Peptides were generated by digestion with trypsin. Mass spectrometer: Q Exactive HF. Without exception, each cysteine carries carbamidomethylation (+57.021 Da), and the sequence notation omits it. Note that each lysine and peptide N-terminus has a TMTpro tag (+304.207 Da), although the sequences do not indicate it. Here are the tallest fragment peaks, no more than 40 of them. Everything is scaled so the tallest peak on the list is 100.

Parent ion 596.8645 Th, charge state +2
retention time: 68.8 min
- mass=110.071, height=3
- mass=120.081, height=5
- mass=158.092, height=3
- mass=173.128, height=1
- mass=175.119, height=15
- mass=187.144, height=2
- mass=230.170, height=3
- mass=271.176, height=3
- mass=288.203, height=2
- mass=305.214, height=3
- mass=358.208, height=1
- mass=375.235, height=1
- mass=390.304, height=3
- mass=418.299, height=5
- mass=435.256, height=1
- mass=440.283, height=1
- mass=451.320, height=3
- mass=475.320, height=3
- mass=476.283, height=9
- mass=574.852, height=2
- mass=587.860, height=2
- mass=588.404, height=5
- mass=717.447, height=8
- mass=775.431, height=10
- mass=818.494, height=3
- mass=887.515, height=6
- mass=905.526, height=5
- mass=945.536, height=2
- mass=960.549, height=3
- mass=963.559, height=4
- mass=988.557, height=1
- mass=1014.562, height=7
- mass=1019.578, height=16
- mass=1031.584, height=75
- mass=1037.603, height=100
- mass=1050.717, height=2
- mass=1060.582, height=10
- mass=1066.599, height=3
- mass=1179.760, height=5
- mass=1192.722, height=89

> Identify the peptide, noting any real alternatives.
IGLETSLR
Confidence: 0.99

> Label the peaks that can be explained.
158.092 -> y1-NH3; 175.119 -> y1; 271.176 -> y2-NH3; 288.203 -> y2; 305.214 -> whole tag; 358.208 -> y3-NH3; 375.235 -> y3; 390.304 -> a1; 418.299 -> b1; 475.320 -> b2; 476.283 -> y4; 587.860 -> prec-H2O²⁺; 588.404 -> b3; 717.447 -> b4; 775.431 -> y7; 818.494 -> b5; 887.515 -> b6-H2O; 905.526 -> b6; 1192.722 -> prec

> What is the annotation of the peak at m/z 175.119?
Identity of m/z 175.119: y1 - the last residue (R), charge 1+.

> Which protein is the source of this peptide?
RuvB-like helicase (Ruvbl2, A0A8I6AAZ0), residues 390 to 397.

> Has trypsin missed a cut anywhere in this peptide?
Zero.